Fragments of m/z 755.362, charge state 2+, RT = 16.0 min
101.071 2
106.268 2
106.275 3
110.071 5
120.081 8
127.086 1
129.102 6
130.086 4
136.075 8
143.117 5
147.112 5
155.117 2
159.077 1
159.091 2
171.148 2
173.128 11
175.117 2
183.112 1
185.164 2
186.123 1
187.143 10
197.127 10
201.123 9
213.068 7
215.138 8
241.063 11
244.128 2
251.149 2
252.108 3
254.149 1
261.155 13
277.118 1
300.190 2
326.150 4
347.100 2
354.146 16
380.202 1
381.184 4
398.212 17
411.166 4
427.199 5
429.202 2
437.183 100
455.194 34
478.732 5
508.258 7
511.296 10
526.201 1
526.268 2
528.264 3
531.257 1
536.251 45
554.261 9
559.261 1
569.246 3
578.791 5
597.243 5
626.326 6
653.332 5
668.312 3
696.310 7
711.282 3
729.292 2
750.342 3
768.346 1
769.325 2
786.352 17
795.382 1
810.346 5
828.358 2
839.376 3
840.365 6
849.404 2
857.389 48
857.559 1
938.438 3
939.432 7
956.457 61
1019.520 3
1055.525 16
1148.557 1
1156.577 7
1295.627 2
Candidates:
  C(+39.99)PITVVAC(+57.02)DLHNK: favoured, 75%
Annotated peaks: 147.112 [y1] | 261.155 [y2] | 398.212 [y3] | 511.296 [y4] | 626.326 [y5] | 786.352 [y6] | 857.389 [y7] | 429.202 [y7 2+] | 956.457 [y8] | 478.732 [y8 2+] | 1055.525 [y9] | 528.264 [y9 2+] | 1156.577 [y10] | 578.791 [y10 2+] | 241.063 [b2] | 354.146 [b3] | 455.194 [b4] | 554.261 [b5] | 653.332 [b6] | 129.102 [y1-H2O] | 130.086 [y1-NH3] | 244.128 [y2-NH3] | 380.202 [y3-H2O] | 381.184 [y3-NH3] | 768.346 [y6-H2O] | 769.325 [y6-NH3] | 839.376 [y7-H2O] | 840.365 [y7-NH3] | 938.438 [y8-H2O] | 939.432 [y8-NH3] | 437.183 [b4-H2O] | 536.251 [b5-H2O] | 213.068 [a2] | 326.150 [a3] | 427.199 [a4] | 526.268 [a5] | 173.128 [internal TV-CO] | 183.112 [internal TV-H2O] | 187.143 [internal IT-CO] | 197.127 [internal IT-H2O] | 201.123 [internal TV] | 215.138 [internal IT] | 251.149 [internal LH] | 252.108 [internal HN] | 300.190 [internal TVV] | 347.100 [internal AC(+57.02)D] | 526.201 [internal C(+57.02)DLH] | 110.071 [Imm-H]

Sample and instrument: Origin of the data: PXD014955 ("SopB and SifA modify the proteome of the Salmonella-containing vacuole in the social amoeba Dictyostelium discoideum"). Species listed for the study: Dictyostelium discoideum and Salmonella enterica subsp. enterica serovar Typhimurium str. 14028S. The sample: fraction: gel slice 6. For digestion, trypsin was used. Peptides were fragmented with HCD and the spectra were recorded on Q Exactive.